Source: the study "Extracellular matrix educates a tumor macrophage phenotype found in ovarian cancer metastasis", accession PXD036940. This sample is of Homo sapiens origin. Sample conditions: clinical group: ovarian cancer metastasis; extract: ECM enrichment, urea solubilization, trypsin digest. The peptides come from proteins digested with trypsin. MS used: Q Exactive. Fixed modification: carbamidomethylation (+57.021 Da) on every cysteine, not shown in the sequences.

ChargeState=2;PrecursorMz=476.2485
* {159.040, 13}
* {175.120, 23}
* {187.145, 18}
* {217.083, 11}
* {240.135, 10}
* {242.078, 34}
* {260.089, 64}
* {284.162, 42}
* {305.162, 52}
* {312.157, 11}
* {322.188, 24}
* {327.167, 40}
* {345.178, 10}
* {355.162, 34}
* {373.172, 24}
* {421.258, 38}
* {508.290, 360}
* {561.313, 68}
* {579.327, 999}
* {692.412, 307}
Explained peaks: [(175.120, "y1+"), (322.188, "y2+"), (421.258, "y3+"), (508.290, "y4+"), (579.327, "y5+"), (692.412, "y6+"), (159.040, "b1+"), (260.089, "b2+"), (373.172, "b3+"), (305.162, "y2-NH3+"), (561.313, "y5-H2O+"), (242.078, "b2-H2O+"), (355.162, "b3-H2O+"), (345.178, "a3+")]
Candidate: [+43.0058]-DTLASVFR - highly likely
PTMs: carbamylation on the N-terminus; Formula: C41H66N12O14; Calculated monoisotopic mass: 950.4821 Da; Error: +0.3 ppm; Bonds covered: 7 of 7; Taxon: Homo sapiens; Order not fixed by the main ion series: none